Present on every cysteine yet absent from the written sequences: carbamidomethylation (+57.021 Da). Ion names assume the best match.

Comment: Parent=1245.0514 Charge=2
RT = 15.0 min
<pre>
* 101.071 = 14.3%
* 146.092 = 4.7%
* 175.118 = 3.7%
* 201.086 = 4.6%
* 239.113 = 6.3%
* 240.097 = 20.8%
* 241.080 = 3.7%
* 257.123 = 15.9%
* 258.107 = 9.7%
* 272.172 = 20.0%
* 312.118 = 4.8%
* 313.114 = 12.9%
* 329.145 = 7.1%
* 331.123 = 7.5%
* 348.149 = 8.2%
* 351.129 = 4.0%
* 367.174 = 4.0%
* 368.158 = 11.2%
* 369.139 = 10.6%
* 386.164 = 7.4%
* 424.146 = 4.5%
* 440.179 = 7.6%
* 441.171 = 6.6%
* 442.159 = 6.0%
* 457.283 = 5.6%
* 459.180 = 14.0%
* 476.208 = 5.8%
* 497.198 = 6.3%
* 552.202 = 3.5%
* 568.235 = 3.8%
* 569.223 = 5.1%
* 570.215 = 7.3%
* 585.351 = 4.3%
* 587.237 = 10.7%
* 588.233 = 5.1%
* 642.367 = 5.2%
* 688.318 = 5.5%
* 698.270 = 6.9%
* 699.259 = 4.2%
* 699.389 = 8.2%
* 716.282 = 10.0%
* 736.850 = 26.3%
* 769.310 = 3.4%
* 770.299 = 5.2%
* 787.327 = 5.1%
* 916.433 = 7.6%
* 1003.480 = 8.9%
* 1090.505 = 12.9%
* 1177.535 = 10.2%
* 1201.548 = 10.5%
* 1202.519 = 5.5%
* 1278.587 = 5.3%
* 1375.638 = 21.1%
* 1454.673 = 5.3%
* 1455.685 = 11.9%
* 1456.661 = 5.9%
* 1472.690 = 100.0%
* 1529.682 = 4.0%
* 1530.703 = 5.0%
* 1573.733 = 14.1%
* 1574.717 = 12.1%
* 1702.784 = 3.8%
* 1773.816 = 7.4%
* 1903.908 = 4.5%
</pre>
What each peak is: y1 at 175.12, y2 at 272.17, y4 at 457.28, y6 at 585.35, y7 at 642.37, y8 at 699.39, y10 at 916.43, y11 at 1003.48, y12 at 1090.51, y13 at 1177.54, y14 at 1278.59, y15 at 1375.64, y15++ at 688.32, y16 at 1472.69, y16++ at 736.85, y17 at 1573.73, y18 at 1702.78, y19 at 1773.82, b3 at 331.12, b4 at 459.18, b5 at 587.24, b6 at 716.28, b7 at 787.33, y16-H2O at 1454.67, y16-NH3 at 1455.69, b3-H2O at 313.11, b4-H2O at 441.17, b4-NH3 at 442.16, b5-H2O at 569.22, b5-NH3 at 570.22, b6-H2O at 698.27, b6-NH3 at 699.26, b7-H2O at 769.31, b7-NH3 at 770.30, internal EA at 201.09, internal QE-H2O at 240.10, internal QQ at 257.12, internal QE at 258.11, internal QEA at 329.15, internal QQE-H2O at 368.16, internal QQE at 386.16, Q immonium at 101.07
Candidate: DSQQQEAETPPTSSSGCGGGAGKPR 99%
Monoisotopic mass: 2488.0885 Da
Error: -0.1 ppm
Intensity explained: 79%
Cleavages seen: 19 of 24
Measured neutral mass: 2488.088 Da
Residues whose order the peaks leave open: D1-Q3, G16-C17, G20-A21, G22-K23

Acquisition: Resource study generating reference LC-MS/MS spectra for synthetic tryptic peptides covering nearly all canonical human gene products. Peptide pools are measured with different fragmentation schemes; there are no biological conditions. Recorded for this sample: run type: standard. Ion dissociation was performed by HCD. The sample consists of synthetic peptides.